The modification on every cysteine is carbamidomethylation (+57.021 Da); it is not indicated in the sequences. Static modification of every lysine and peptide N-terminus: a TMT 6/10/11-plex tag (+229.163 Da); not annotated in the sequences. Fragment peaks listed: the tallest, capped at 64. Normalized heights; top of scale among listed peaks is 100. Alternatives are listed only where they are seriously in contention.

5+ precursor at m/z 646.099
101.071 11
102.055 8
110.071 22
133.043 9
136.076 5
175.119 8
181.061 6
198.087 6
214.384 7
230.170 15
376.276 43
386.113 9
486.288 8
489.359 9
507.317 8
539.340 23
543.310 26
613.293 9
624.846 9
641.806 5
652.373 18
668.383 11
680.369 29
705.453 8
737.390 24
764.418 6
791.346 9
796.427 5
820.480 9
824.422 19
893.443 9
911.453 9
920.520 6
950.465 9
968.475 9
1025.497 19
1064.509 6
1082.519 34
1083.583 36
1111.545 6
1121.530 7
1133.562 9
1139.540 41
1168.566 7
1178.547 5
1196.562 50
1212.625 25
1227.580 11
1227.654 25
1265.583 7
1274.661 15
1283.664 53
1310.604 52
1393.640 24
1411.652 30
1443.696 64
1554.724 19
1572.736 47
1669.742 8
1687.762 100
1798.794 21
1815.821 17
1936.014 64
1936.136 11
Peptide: NAAGHGSSGGGGGNTQDECAEYREQMK
Conf.: 99%
Mods: only the fixed ones; Monoisotopic mass: 3225.4569 Da; Share of listed intensity explained: 78%; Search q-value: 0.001; Protein match: Serine protease inhibitor Kazal-type 5 (SPINK5, Q9NQ38); Location: 689-715; Order taken from the database: N1-A3, E24-Q25
Fragment ions:
ion	m/z
immonium Q	101.071
immonium E	102.055
immonium H	110.071
immonium C(cam)	133.043
immonium Y	136.076
intact tag	230.170
y1	376.276
b3	486.288
y2	507.317
b4	543.310
a5	652.373
b5	680.369
b6	737.390
y4	764.418
a7	796.427
b7	824.422
b8-H2O	893.443
b8	911.453
y5	920.520
b9-H2O	950.465
b9	968.475
b10	1025.497
b11-H2O	1064.509
b11	1082.519
y6	1083.583
a12	1111.545
b12-H2O	1121.530
b12	1139.540
a13	1168.566
b13-H2O	1178.547
b13	1196.562
y7	1212.625
y8	1283.664
b14	1310.604
b15-H2O	1393.640
b15	1411.652
y9	1443.696
y10-H2O	1554.724
y10	1572.736
y11-H2O	1669.742
y11	1687.762
y12-NH3	1798.794
y12	1815.821

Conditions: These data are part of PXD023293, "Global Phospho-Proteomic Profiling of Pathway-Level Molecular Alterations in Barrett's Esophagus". Taxon: Homo sapiens. Sample conditions: material: esophageal biopsy; multiplexed: Barrett's esophagus, paired adjacent normal and non-Barrett's control biopsies. The digesting enzyme was trypsin. The experiment used Q Exactive HF-X as its mass spectrometer. Fragment peaks have been charge-reduced to 1+ wherever their charge could be determined.